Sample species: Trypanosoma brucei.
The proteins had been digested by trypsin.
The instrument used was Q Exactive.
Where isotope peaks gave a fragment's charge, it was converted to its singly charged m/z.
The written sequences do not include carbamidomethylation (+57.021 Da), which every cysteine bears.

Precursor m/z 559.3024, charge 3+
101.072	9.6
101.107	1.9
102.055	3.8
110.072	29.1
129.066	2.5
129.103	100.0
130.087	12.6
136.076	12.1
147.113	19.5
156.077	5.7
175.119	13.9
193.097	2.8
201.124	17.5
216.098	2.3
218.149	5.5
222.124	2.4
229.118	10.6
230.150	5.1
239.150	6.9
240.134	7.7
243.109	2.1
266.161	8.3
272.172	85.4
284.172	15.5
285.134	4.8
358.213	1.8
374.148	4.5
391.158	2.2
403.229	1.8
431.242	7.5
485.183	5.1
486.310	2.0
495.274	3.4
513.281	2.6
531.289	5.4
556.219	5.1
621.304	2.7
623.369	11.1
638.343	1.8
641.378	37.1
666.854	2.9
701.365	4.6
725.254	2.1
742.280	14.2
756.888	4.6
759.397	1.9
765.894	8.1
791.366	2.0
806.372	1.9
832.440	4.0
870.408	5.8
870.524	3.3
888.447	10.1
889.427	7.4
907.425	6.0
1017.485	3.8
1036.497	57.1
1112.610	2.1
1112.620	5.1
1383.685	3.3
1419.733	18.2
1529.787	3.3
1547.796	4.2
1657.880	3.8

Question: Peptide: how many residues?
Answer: Its length is 15 residues.

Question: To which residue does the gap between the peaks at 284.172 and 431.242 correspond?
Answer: The gap is 147.070, which matches phenylalanine (F), residue mass 147.068.

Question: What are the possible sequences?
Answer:
1. KQSGYGGQTKPIFHK: 0.99

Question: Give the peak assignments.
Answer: {"imm. Q": 101.072, "a1": 101.107, "imm. H": 110.072, "y1-18": 129.103, "y1-17": 130.087, "imm. Y": 136.076, "y1": 147.113, "b2-18": 239.150, "b2-17": 240.134, "GGQ internal": 243.109, "y2-18": 266.161, "y2": 284.172, "PIF internal": 358.213, "y3": 431.242, "KPIF internal": 486.310, "PIFH internal": 495.274, "b6": 621.304, "y11^2": 638.343, "y5": 641.378, "y12^2": 666.854, "y13-18^2": 701.365, "b14-17^2": 756.888, "y14-17^2": 765.894, "b8": 806.372, "y7": 870.524, "b9-18": 889.427, "b9": 907.425, "y10": 1112.620, "y13": 1419.733, "b14": 1529.787, "y14": 1547.796}

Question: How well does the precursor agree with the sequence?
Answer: Compared with the calculated m/z (559.3020), the error amounts to +0.7 ppm.

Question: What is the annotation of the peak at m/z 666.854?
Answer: The peak at m/z 666.854 belongs to y12^2, i.e. the last 12 residues (GYGGQTKPIFHK), charge 2+.

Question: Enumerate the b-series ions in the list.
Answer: b6, b8, b9 and b14.

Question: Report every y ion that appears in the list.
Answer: y1, y2, y3, y5, y7, y10, y11, y12, y13 and y14.